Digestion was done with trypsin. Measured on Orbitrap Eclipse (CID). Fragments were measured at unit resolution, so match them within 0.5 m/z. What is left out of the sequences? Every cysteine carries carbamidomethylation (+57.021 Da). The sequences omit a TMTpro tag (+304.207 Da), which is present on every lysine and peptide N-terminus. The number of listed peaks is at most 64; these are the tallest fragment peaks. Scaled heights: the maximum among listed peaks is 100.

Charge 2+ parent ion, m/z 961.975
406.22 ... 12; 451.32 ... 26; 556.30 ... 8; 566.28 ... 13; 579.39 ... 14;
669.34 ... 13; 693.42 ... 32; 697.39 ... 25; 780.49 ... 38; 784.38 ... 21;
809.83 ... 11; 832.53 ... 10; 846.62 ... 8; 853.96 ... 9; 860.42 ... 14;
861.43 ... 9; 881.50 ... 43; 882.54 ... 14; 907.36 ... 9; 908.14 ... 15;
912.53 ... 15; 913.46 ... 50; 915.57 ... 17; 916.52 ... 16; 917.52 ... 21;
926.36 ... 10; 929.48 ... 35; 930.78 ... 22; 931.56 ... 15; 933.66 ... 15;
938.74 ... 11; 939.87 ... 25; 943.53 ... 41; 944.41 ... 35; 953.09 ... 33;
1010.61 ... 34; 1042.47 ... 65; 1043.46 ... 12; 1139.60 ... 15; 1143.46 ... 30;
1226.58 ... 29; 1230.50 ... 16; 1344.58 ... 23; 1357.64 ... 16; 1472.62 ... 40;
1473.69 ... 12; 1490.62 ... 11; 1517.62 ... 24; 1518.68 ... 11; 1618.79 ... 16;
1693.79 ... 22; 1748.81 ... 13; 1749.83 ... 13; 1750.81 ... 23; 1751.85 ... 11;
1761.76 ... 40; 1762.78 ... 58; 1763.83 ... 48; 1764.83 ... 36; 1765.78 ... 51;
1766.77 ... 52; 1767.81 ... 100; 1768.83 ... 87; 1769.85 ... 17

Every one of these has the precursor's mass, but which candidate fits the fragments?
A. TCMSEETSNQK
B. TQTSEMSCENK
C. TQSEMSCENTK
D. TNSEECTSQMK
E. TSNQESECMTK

Choice A (TCMSEETSNQK). b and y ions matched: 20 for A, 5 for B, 6 for C, 4 for D and 4 for E.

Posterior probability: 99%
Ion assignments:
1042.47	b_6
913.46	b_5
881.50	y_5
1472.62	b_10
780.49	y_4
1010.61	y_6
953.09	p-H2O++
693.42	y_3
1143.46	b_7
1226.58	y_8
451.32	y_1
697.39	b_3
1517.62	y_10
1344.58	b_9
784.38	b_4
1230.50	b_8
1357.64	y_9
1139.60	y_7
882.54	y_5 isotope
579.39	y_2
669.34	a_3
566.28	b_2
1043.46	b_6 isotope
406.22	b_1
1473.69	b_10 isotope
1518.68	y_10 isotope